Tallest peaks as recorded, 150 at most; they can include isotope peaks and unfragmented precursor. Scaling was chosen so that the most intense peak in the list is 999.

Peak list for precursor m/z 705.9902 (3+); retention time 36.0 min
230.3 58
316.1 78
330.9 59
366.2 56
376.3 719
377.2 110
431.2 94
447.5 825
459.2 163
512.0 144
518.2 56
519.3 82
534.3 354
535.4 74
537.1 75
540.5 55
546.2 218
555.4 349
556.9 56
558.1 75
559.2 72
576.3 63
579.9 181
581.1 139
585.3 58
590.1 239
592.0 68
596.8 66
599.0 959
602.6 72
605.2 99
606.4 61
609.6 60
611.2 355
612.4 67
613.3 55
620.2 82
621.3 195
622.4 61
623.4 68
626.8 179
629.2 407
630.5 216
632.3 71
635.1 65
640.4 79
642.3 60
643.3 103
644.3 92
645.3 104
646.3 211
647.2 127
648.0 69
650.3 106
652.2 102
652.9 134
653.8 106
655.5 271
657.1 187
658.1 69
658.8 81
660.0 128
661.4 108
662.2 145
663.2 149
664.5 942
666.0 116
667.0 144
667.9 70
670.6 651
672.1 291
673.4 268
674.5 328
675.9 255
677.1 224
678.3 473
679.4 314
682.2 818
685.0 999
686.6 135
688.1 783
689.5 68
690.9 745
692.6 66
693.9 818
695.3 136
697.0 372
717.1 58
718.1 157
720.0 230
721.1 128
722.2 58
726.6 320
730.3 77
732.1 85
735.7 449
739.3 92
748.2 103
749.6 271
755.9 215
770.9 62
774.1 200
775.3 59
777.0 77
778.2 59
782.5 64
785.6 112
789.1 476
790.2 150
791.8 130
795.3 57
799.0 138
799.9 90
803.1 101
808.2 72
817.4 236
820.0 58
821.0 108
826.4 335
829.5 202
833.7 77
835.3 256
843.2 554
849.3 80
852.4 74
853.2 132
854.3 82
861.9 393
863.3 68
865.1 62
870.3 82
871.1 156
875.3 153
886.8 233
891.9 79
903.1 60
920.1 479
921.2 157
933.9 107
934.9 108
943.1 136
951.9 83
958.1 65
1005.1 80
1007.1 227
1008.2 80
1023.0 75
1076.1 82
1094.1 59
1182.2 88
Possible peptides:
1. (ac)-TAEDSTAAMSSDSAAGSSAK(tmt) 0.99
Theoretical neutral mass: 2114.9477 Da | Cleavages seen: 15 of 19 | Protein match: RNA-binding protein 47 (RBM47, A0AV96) | Location: 2-21 | Protein's organism: Homo sapiens | Measured neutral mass: 2114.949 Da
Peak labels: 376.3 -> y1; 447.5 -> y2; 534.3 -> y3; 621.3 -> y4; 678.3 -> y5; 749.6 -> y6; 555.4 -> y10 2+; 599.0 -> y11 2+; 664.5 -> y12 2+; 735.7 -> y14 2+; 829.5 -> y16 2+; 886.8 -> y17 2+; 459.2 -> b4; 546.2 -> b5; 718.1 -> b7; 789.1 -> b8; 605.2 -> b12 2+; 720.0 -> b15 2+; 748.2 -> b16 2+; 791.8 -> b17 2+; 835.3 -> b18 2+; 871.1 -> b19 2+; 629.2 -> b6-H2O; 826.4 -> b18-H2O 2+; 861.9 -> b19-H2O 2+; 316.1 -> a3; 377.2 -> y1 isotope; 535.4 -> y3 isotope; 622.4 -> y4 isotope; 790.2 -> b8 isotope

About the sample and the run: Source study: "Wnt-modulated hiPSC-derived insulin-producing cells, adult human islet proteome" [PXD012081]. The sample was sourced from Homo sapiens. Experimental condition: run type: fraction series; material: hiPSC-derived pancreatic endocrine cells and adult pancreatic islets (mixed in TMT pool); extract: basic pH reversed-phase peptide fraction. Proteolysis: trypsin. Instrument used: Orbitrap Fusion. Fragmentation used: CID. Fragments were measured at unit resolution, so match them within 0.5 m/z.